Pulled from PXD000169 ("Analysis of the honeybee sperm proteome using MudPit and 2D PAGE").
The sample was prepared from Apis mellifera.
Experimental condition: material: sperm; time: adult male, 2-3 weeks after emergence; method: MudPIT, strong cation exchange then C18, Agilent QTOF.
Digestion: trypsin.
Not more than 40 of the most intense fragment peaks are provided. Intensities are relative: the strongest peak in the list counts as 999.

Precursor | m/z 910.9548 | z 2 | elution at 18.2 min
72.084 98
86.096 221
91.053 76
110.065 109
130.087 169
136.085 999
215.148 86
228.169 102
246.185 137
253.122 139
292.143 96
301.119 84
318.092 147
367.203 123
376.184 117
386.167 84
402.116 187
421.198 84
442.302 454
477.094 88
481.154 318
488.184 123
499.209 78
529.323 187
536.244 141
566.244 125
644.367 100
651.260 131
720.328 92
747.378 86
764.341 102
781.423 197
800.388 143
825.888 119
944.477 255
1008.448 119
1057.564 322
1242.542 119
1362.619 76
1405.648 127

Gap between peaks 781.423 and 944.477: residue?
That is a gap of 163.054, so it matches tyrosine (Y) (residue mass 163.063).

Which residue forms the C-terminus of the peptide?
The residue is lysine (K).

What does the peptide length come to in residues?
Peptide length = 16 residues.

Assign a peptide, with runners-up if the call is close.
GLYSDDIIYHDSPVVK, probability 99%

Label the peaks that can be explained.
86.096 Imm-L/I | 130.087 y1-NH3+ | 228.169 y2-H2O+ | 246.185 y2+ | 318.092 internal-SDD | 421.198 b4+ | 442.302 y4+ | 481.154 internal-YSDD | 529.323 y5+ | 536.244 b5+ | 644.367 y6+ | 651.260 b6+ | 764.341 b7+ | 781.423 y7+ | 825.888 y14++ | 944.477 y8+ | 1057.564 y9+

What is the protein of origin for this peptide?
Cytochrome b-c1 complex subunit 7 (102655970, A0A7M7GZW5), residues 46 to 61.

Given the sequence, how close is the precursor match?
The calculated m/z is 910.9569, so the error is -2.3 ppm.